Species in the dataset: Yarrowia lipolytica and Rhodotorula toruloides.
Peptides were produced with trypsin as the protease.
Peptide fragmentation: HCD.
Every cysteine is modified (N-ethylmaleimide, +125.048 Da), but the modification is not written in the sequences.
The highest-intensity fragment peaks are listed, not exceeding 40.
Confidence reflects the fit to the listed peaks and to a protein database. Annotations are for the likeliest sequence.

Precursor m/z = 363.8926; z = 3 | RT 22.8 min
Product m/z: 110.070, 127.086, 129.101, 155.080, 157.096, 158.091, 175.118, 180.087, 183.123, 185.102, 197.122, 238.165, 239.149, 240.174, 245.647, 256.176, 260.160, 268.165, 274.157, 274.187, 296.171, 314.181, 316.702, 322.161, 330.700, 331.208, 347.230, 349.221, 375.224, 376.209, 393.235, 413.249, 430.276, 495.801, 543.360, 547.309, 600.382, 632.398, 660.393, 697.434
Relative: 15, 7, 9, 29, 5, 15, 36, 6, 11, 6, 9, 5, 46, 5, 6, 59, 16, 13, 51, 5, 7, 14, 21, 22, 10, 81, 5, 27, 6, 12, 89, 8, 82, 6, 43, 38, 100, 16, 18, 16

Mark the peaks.
110.070 -> imm(H) | 127.086 -> internal PG-CO | 129.101 -> internal VG-CO | 155.080 -> internal PG | 157.096 -> internal VG | 158.091 -> y1-NH3 | 175.118 -> y1 | 197.122 -> b3 2+ | 238.165 -> b2-H2O | 239.149 -> b2-NH3 | 245.647 -> b4 2+ | 256.176 -> b2 | 268.165 -> internal PGL | 274.157 -> b5 2+ | 274.187 -> y2 | 314.181 -> y3-NH3 | 330.700 -> b6 2+ | 331.208 -> y3 | 349.221 -> y7 2+ | 375.224 -> b3-H2O | 376.209 -> b3-NH3 | 393.235 -> b3 | 413.249 -> y4-NH3 | 430.276 -> y4 | 495.801 -> y9 2+ | 543.360 -> y5 | 547.309 -> b5 | 600.382 -> y6 | 632.398 -> a6 | 660.393 -> b6 | 697.434 -> y7

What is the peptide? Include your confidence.
1. VRHPGLVGVR, near certain

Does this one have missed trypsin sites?
1 missed: after R2.

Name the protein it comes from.
PAN2-PAN3 deadenylation complex subunit PAN3 (PAN3, A0A061BGX9, Rhodotorula toruloides), residues 378 to 387; the same sequence is also encoded elsewhere (other genes: 1).